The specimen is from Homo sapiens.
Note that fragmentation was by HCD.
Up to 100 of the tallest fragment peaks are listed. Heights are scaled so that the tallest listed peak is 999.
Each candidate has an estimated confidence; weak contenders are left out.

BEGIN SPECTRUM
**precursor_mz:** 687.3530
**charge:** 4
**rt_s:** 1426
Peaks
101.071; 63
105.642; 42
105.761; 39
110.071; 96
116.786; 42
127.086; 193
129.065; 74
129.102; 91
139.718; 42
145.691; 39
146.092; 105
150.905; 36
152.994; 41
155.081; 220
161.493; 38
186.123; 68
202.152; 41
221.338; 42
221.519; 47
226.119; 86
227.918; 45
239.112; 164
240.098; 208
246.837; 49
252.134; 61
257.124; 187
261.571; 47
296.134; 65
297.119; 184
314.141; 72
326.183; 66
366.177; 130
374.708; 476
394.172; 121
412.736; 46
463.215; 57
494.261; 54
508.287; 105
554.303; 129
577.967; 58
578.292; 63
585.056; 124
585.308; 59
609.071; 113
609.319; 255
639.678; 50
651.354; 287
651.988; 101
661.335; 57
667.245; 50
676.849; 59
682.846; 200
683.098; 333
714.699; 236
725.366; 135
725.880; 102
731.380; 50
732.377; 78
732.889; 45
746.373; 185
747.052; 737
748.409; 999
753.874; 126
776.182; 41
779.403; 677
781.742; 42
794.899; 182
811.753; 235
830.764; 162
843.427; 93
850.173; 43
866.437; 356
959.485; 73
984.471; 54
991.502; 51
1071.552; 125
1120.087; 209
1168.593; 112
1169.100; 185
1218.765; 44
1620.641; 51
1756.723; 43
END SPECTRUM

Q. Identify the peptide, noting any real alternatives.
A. QQGPPPPQGKPQGPPQQGGHPPPPQGR (confidence 0.99)

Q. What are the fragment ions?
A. 554.30 is y5+ | 651.35 is y6+ | 326.18 is y6++ | 748.41 is y7+ | 374.71 is y7++ | 676.85 is y13++ | 725.37 is y14++ | 753.87 is y15++ | 866.44 is y17++ | 577.97 is y17+++ | 639.68 is y19+++ | 1071.55 is y21++ | 714.70 is y21+++ | 1120.09 is y22++ | 747.05 is y22+++ | 1168.59 is y23++ | 779.40 is y23+++ | 811.75 is y24+++ | 609.07 is y24++++ | 830.76 is y25+++ | 257.12 is b2+ | 314.14 is b3+ | 731.38 is y7-NH3+ | 239.11 is b2-H2O+ | 240.10 is b2-NH3+ | 296.13 is b3-H2O+ | 297.12 is b3-NH3+ | 394.17 is b4-NH3+ | 991.50 is b20-NH3++ | 101.07 is a1+ | 682.85 is prec-H2O++++ | 683.10 is prec-NH3++++ | 127.09 is GP-CO internal | 155.08 is GP internal | 186.12 is GK internal | 226.12 is PQ internal | 252.13 is GPP internal | 508.29 is PPQGK internal | 110.07 is Imm-H | 609.32 is y24++++ isotope | 1169.10 is y23++ isotope